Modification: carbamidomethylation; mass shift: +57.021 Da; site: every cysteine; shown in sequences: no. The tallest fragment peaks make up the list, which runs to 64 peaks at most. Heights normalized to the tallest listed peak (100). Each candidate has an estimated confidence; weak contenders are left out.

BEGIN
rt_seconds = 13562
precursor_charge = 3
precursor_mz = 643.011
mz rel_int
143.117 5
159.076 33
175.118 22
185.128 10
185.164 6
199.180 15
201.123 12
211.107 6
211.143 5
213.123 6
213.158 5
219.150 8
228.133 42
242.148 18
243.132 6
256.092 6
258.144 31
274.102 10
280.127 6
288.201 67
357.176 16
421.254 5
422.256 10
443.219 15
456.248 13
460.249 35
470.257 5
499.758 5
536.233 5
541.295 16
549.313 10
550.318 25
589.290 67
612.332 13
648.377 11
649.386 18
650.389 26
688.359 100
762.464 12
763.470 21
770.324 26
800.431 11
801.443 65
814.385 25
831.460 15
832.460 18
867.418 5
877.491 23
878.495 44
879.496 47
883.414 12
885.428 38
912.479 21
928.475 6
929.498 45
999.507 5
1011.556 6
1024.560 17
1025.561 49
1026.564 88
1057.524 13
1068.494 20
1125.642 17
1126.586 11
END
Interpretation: VQELAASDALQLVEGDLR
Confidence: 0.99
Mods: none
Molecular formula: C82H139N23O30
Share of listed intensity explained: 55%
Backbone bonds with an ion: 14 of 17
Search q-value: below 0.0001
Observed mass: 1926.011 Da
Residues the ladder does not order: V1-Q2, S7-D8, G15-D16
Matched peaks: 688.36: y6, 288.20: y2, 589.29: y5, 801.44: y7, 1025.56: y9-NH3, 929.50: y8, 228.13: b2, 885.43: b9, 460.25: y4, 159.08: int AS, 814.39: b8, 175.12: y1, 912.48: y8-NH3, 242.15: int LQ, 357.18: b3, 541.30: b5, 443.22: y4-NH3, 456.25: y8-H2O 2+, 612.33: b6, 185.13: int LA, 274.10: int ASD, 256.09: int ASD-H2O, 185.16: int LV-CO, 243.13: int EL, 211.11: b2-NH3, 470.26: b4, 213.16: int LV, 867.42: b9-H2O

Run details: The sample: organism: Synechococcus; treatment: cyanophage infection. The proteins were cleaved with trypsin. Mass spectrometer Q Exactive, fragmentation HCD.